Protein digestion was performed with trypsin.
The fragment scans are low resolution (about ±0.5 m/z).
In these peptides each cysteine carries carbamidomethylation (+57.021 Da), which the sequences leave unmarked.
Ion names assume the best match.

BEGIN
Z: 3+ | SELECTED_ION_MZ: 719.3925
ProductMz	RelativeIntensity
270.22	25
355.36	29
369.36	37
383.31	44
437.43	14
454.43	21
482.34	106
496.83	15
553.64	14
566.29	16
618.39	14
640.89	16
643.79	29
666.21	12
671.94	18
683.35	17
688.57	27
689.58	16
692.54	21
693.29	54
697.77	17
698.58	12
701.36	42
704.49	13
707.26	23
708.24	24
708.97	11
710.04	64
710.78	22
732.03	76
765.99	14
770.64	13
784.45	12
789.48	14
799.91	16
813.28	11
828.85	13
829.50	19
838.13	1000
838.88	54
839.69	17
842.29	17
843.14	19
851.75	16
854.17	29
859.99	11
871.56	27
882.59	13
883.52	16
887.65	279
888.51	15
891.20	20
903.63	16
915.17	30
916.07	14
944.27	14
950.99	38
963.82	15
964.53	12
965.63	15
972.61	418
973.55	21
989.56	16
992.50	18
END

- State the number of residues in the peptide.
  Its length is 20 residues.

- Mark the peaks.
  {"732.03": "y13++", "838.13": "y15++ +PD", "887.65": "y16++ +V", "972.61": "y18++ +GL", "270.22": "b3 +VIG", "383.31": "b4 +L", "482.34": "b5 +V"}

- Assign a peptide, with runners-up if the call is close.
  - VIGLVPDPEQHGTILDVEPK (very strong)

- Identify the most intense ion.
  Ion: y15++. m/z: 838.13. Corresponds to the last 15 residues (PDPEQHGTILDVEPK), charge 2+.

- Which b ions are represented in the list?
  b3, b4 and b5.

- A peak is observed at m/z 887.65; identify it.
  m/z 887.65: y16++, the last 16 residues (VPDPEQHGTILDVEPK), charge 2+.

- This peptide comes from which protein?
  Cytoplasmic FMR1-interacting protein (CGI_10013046, K1PWQ9), residues 1619 to 1638 (shared; other genes: 1).